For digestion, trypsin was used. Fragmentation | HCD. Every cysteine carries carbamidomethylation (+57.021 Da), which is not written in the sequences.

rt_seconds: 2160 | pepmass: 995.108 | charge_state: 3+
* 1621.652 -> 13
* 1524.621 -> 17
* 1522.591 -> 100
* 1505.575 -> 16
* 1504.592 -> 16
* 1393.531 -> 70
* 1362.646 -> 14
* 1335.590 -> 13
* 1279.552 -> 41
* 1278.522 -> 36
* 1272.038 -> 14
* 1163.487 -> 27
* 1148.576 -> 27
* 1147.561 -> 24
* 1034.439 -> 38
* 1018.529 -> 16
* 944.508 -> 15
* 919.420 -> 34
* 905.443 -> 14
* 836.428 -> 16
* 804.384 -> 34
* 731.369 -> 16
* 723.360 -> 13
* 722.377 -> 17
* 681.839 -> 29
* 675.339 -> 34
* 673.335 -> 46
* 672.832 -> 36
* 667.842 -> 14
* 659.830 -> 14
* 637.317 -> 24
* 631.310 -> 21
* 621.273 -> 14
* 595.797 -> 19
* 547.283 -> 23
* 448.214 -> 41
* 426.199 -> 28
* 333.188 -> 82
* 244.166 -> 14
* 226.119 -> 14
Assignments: 333.19 [y3], 448.21 [y4], 547.28 [y5], 675.34 [y6], 804.38 [y7], 919.42 [y8], 1034.44 [y9], 1163.49 [y10], 1278.52 [y11], 1393.53 [y12], 1522.59 [y13], 1621.65 [y14], 1279.55 [y22^2], 426.20 [b4], 905.44 [b8], 1018.53 [b9], 1147.56 [b10], 631.31 [b11^2], 1362.65 [b12], 681.84 [b12^2], 731.37 [b13^2], 1504.59 [y13-H2O], 1505.58 [y13-NH3], 1335.59 [y23-NH3^2], 672.83 [b12-H2O^2], 673.34 [b12-NH3^2], 722.38 [b13-H2O^2], 226.12 [int. PQ]
Candidate: APQEPRPELENTVEDDEDDEQVDGTR - almost certain
PTMs: none
Monoisotopic mass: 2982.2963 Da
Explained intensity: 82%
Cleavages seen: 17 of 25
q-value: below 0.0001
Neutral mass: 2982.302 Da